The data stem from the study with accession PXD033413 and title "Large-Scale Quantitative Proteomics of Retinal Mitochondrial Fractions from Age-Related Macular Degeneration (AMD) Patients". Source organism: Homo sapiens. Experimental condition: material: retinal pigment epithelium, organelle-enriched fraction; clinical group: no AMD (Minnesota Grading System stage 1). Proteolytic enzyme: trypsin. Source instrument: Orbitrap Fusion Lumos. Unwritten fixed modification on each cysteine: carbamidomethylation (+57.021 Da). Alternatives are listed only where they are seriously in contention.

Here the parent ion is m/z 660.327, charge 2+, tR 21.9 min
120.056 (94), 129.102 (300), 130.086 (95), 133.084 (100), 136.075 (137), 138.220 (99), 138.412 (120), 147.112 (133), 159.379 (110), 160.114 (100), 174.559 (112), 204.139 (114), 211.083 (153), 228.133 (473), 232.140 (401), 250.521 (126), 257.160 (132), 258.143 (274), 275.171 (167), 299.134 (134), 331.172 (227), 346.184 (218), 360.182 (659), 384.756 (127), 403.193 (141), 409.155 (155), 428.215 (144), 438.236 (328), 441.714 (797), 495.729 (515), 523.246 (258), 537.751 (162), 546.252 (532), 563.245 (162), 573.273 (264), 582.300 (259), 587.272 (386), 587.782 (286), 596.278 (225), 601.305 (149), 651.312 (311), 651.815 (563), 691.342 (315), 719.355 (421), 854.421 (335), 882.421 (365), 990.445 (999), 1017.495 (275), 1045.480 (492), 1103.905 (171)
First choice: RSSPPGHYYQK
ID confidence: secure, 99%
Runners-up: none in contention
Modified residues: none | Molecular formula: C59H86N18O17 | Calculated monoisotopic mass: 1318.6418 Da | Share of listed intensity explained: 54% | Protein match: OCIA domain-containing protein 1 (OCIAD1, Q9NX40) | Residues the ladder does not order: R1-S3, P4-G6
Peak labels:
mz,ion
441.714,b8 2+
360.182,b7 2+
651.815,parent-NH3 2+
1045.480,b9
719.355,b7
587.272,b10 2+
882.421,b8
854.421,a8
438.236,y3
651.312,parent-H2O 2+
129.102,y1-H2O
1017.495,a9
258.143,y2-NH3
573.273,y10-H2O 2+
582.300,b6
523.246,b9 2+
331.172,b3
275.171,y2
601.305,y4
136.075,Imm-Y
147.112,y1
257.160,y2-H2O
130.086,y1-NH3